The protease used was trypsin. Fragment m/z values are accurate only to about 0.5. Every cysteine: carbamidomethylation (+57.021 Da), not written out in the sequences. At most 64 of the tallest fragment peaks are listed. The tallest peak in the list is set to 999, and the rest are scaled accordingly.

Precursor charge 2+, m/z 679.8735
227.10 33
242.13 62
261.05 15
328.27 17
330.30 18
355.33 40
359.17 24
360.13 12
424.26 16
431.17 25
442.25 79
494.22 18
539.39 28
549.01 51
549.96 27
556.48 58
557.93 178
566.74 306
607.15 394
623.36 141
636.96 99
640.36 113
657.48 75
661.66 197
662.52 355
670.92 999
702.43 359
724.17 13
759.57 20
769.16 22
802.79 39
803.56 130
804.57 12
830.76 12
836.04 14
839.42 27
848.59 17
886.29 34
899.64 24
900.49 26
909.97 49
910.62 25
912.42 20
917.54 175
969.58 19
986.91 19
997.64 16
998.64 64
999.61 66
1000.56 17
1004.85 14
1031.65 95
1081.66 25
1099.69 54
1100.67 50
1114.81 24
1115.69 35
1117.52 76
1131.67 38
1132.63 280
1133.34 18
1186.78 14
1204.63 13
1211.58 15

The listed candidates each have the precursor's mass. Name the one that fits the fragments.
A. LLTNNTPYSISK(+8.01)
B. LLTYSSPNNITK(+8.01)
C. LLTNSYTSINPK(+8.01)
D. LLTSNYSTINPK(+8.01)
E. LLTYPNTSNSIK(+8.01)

Answer: A (LLTNNTPYSISK(+8.01)).

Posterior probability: 99%
Peak labels: 242.13 [y2 +SK(+8.01)] | 355.33 [y3 +I] | 702.43 [y6 +PYS] | 803.56 [y7 +T] | 1031.65 [y9 +NN] | 1132.63 [y10 +T] | 566.74 [y10++] | 623.36 [y11++ +L] | 227.10 [b2 +LL] | 556.48 [b5 +TNN] | 657.48 [b6 +T] | 1117.52 [b10] | 1115.69 [y10-NH3] | 557.93 [y10-H2O++] | 539.39 [b5-NH3] | 640.36 [b6-NH3] | 1099.69 [b10-H2O] | 917.54 [y8 or b8] | 670.92 [precursor-H2O++] | 804.57 [y7 13C]